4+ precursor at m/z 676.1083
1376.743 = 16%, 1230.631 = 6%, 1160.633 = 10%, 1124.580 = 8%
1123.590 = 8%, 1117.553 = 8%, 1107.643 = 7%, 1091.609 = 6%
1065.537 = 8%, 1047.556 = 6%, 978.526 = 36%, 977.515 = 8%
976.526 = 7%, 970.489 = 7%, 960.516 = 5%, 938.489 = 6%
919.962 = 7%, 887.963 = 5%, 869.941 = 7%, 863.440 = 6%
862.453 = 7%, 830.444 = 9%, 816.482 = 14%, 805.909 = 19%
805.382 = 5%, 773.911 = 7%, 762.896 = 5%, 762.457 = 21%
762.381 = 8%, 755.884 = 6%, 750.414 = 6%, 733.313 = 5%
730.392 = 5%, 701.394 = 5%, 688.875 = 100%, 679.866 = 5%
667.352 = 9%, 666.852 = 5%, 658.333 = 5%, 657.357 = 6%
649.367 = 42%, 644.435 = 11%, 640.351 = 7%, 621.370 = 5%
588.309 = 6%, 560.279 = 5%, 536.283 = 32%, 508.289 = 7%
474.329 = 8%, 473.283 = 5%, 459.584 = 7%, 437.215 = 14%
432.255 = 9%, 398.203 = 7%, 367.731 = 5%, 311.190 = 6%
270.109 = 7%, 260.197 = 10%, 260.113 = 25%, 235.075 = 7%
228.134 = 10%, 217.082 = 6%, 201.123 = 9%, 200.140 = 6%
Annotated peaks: y2 +IK (260.197), y4 +TL (474.329), y6 +GI (644.435), y8 +GD (816.482), y10 +KY (1107.643), y12^2 +GD (640.351), y13 +P (1376.743), y13^2 (688.875), y13^3 (459.584), y15^2 +SM(+15.99) (805.909), y16^2 +L (862.453), y17^2 +D (919.962), y18^2 +T (970.489), y24^3 (863.440), b4 (437.215), b5 +V (536.283), b6 +L (649.367), b7 +I (762.457), b8^2 +T (432.255), b9 +D (978.526), b10 +L (1091.609), y13-18^2 (679.866), y15-64^2 (773.911), y17-64^2 (887.963), y18-64^2 (938.489), b9-18 (960.516), b11-18 (1160.633), a2 (201.123), a5 (508.289), a6 (621.370), int TD (217.082), int SM(+15.99) (235.075), int PGD (270.109), int PGDK (398.203)
Shortlist:
- LDAHVLITDLSM(+15.99)PGDKYGDGITLIK (confident)
Modifications: oxidation on M12
Calculated monoisotopic mass: 2700.4044 Da
Matched intensity: 69%
Precursor neutral mass: 2700.404 Da
Residues the ladder does not order: D2-H4, S11-M12, G14-D15, K16-Y17, G18-D19, G20-I21, T22-L23, I24-K25

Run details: Proteins were subjected to digestion with trypsin. MS2 spectra: HCD, acquired on Q Exactive HF.